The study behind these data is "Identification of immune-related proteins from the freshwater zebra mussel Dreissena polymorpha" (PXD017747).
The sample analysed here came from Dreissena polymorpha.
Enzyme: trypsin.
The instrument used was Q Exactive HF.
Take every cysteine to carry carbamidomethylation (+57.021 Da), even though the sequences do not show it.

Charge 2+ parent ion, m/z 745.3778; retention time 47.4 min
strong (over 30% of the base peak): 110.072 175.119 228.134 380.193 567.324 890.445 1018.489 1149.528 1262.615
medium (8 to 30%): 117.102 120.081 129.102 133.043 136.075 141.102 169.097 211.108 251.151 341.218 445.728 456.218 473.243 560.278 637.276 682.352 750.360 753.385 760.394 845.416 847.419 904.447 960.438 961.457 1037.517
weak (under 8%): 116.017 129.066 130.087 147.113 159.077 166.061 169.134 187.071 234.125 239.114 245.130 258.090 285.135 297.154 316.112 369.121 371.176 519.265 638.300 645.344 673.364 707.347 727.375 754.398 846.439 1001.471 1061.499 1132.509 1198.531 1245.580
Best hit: VQLMNGSSISPNSR
Confidence in the match: near certain
Precursor mass error: +3.7 ppm; Explained intensity: 44%; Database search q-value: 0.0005; Taxon: Dreissena polymorpha; Observed mass: 1488.741 Da; Order not shown by the fragments: V1-Q2, P11-S13
Matched peaks:
- 175.119: y1
- 473.243: y4
- 560.278: y5
- 673.364: y6
- 760.394: y7
- 847.419: y8
- 904.447: y9
- 1018.489: y10
- 1149.528: y11
- 1262.615: y12
- 228.134: b2
- 341.218: b3
- 456.218: y4-NH3
- 1001.471: y10-NH3
- 1132.509: y11-NH3
- 1245.580: y12-NH3
- 211.108: b2-NH3
- 245.130: int LM